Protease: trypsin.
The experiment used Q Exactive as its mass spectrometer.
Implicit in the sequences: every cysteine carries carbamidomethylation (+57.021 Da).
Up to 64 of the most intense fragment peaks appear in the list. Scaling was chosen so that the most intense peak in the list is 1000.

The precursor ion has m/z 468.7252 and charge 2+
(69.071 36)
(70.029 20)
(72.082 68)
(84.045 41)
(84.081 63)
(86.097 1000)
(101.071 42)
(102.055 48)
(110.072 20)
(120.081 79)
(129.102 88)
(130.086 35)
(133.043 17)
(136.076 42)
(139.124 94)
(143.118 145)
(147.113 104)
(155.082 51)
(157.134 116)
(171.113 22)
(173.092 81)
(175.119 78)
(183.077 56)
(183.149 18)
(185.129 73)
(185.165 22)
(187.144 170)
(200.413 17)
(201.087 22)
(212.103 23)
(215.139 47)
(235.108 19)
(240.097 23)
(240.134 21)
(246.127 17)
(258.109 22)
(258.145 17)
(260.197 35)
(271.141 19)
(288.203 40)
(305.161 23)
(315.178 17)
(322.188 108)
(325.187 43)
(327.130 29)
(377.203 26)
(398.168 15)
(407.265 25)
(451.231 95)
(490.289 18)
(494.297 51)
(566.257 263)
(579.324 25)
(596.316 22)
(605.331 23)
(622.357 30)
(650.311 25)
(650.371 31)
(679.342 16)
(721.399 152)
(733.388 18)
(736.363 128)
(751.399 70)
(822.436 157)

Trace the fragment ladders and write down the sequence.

At charge 2+, a precursor m/z of 468.7252 gives a neutral mass of 935.436 Da.

Here is the y series, read from the C-terminus and starting from water plus a proton (19.018):
y1 175.119: +156.101 = R
y2 322.188: +147.069 = F
y3 451.231: +129.043 = E
y4 566.257: +115.026 = D
y5 679.342: +113.085 = L/I
y6 736.363: +57.021 = G
Spacing between the final y ion and MH+: 200.08 = a gap that may be A + E (this step gives no order)

b series | from N-terminus | start H+ (1.007):
b2 201.087: +200.080 = a gap that may be A + E (this step gives no order)
b3 258.109: +57.022 = G

From these steps alone: [gap 200.080]GLDEFR. Any L could be I.

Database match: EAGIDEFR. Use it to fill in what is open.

Gap 200.080 -> EA (200.080)
The peptide's calculated mass is 935.435 Da.

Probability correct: 0.99
Identified fragments:
84.045: imm. E-H2O
86.097: imm. L/I
102.055: a1
120.081: imm. F
143.118: int GI-CO
171.113: int GI
173.092: a2
175.119: y1
183.077: b2-H2O
201.087: b2
240.097: b3-H2O
258.109: b3
305.161: y2-NH3
322.188: y2
451.231: y3
566.257: y4
679.342: y5
736.363: y6
Probable co-eluting peptide: LAEQSFLK (2+, m/z 468.26): y1 147.113, b2 185.129, y2 260.197, y3 407.265, y4 494.297, y5 622.357, y6 751.399, y7 822.436